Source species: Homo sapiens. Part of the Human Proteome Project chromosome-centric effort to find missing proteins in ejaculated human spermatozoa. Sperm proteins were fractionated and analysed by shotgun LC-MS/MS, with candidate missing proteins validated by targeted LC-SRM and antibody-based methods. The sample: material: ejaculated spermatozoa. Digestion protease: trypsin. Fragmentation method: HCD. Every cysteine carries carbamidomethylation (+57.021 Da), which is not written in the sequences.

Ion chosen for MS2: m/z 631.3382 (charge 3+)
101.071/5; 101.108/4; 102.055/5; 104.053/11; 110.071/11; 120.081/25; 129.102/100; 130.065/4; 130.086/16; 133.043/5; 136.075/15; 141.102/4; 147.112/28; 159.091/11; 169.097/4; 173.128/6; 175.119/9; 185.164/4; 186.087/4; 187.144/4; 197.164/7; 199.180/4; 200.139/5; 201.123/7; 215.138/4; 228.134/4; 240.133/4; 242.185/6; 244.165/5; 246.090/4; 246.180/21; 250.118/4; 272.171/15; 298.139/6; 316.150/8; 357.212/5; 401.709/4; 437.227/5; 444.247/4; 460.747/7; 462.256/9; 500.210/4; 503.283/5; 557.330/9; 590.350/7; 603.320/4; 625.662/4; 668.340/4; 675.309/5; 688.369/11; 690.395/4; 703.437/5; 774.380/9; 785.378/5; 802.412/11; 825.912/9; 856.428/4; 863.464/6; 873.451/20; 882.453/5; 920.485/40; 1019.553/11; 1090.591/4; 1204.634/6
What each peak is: y1 +K at 147.112; y2 +V at 246.180; y4 +SE at 462.256; y5 +K at 590.350; y6 +L at 703.437; y7 +C at 863.464; y8 +G at 920.485; y8²⁺ at 460.747; y9 +V at 1019.553; y10 +A at 1090.591; y11 +N at 1204.634; y12²⁺ +M at 668.340; y15²⁺ +DSL at 825.912; y16²⁺ +I at 882.453; b2 +KI at 242.185; b3 +D at 357.212; b4 +S at 444.247; b5 +L at 557.330; b6 +M at 688.369; b7 +N at 802.412; b7²⁺ at 401.709; b8 +A at 873.451; b8²⁺ at 437.227; y1-H2O at 129.102; y1-NH3 at 130.086; b7-NH3 at 785.378; b8-NH3 at 856.428; a1 at 101.108; parent-NH3³⁺ at 625.662; int SL-CO at 173.128; int NA at 186.087; int SL at 201.123; int AVG at 228.134; int MN at 246.090; int IDS-H2O at 298.139; int IDS at 316.150; Imm-E at 102.055; Imm-M at 104.053; Imm-C(cam) at 133.043
Match: KIDSLMNAVGCLKSEVK (confidence 0.99)
Monoisotopic mass: 1890.9907 Da | Error: +1.1 ppm | Share of listed intensity explained: 71% | Bonds covered: 15 of 16 | Taxon: Homo sapiens